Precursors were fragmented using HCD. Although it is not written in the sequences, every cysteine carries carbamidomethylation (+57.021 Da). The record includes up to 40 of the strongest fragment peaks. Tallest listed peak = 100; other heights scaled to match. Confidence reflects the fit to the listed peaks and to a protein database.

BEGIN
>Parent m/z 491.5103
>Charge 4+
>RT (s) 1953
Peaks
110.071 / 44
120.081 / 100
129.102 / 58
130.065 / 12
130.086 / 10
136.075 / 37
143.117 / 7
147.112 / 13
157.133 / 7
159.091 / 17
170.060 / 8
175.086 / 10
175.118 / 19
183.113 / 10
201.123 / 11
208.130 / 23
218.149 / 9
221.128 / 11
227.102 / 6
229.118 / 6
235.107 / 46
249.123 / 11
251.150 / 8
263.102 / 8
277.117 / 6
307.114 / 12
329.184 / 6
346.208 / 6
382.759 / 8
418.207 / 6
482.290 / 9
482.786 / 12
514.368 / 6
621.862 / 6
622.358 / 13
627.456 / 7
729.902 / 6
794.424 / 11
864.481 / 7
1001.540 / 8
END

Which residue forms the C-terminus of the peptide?
K, that is, lysine.

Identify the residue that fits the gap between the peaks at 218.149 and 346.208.
The spacing comes out at 128.059. That corresponds to glutamine (Q), residue mass 128.059.

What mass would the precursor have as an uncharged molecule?
First m/z − 1.00728, then × 4: 1962.012 Da.

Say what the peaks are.
147.112 is y1, 218.149 is y2, 346.208 is y3, 622.358 is y5, 864.481 is y7, 1001.540 is y8, 621.862 is y10++, 729.902 is y12++, 794.424 is y13++, 229.118 is b2, 129.102 is y1-H2O, 130.086 is y1-NH3, 329.184 is y3-NH3, 201.123 is a2, 235.107 is int DF-CO, 249.123 is int FE-CO, 251.150 is int LH, 263.102 is int DF, 277.117 is int FE, 110.071 is imm. H, 120.081 is imm. F, 136.075 is imm. Y

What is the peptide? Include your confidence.
#1 LDFEDTKLHEIYIQAK (0.99)